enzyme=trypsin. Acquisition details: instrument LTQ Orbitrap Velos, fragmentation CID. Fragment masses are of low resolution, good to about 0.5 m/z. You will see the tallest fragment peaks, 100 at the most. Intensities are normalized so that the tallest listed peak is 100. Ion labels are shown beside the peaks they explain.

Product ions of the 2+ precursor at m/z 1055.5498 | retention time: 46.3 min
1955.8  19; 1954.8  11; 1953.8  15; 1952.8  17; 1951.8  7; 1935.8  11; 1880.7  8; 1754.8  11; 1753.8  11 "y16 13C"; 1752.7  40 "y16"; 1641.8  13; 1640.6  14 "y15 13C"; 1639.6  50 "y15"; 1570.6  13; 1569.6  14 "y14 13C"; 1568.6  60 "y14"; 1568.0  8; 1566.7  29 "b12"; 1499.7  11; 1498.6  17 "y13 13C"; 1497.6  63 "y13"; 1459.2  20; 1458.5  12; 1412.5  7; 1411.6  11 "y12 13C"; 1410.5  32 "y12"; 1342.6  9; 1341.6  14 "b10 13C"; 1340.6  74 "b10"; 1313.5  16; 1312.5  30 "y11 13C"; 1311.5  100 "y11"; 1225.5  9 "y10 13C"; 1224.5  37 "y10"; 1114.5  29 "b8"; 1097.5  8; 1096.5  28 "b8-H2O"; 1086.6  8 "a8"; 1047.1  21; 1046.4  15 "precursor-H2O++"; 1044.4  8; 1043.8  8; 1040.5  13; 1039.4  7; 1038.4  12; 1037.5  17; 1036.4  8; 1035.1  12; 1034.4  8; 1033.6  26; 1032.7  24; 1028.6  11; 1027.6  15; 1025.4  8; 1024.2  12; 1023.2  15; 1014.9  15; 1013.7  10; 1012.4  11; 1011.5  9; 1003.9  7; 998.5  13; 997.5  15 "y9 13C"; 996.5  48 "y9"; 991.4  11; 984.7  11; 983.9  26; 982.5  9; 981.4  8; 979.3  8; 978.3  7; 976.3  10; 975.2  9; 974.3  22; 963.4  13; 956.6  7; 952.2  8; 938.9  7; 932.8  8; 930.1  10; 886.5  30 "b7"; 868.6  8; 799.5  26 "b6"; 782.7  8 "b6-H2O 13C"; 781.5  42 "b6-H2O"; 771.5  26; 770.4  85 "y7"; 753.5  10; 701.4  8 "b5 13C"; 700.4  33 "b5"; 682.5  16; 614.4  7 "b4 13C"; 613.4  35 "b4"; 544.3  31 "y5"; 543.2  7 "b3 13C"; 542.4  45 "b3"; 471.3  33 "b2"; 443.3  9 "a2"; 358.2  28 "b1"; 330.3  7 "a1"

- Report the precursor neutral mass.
  2109.085 Da = 2 × (m/z − 1.00728).

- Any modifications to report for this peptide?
  Modified: yes (a TMT 6/10/11-plex tag on the N-terminus and N-ethylmaleimide on C8).

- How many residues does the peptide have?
  17 residues in total.

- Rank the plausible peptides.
  1. [TMT6plex]-QLAASVSC[Nethylmaleimide]PEPEGQIAR - very strong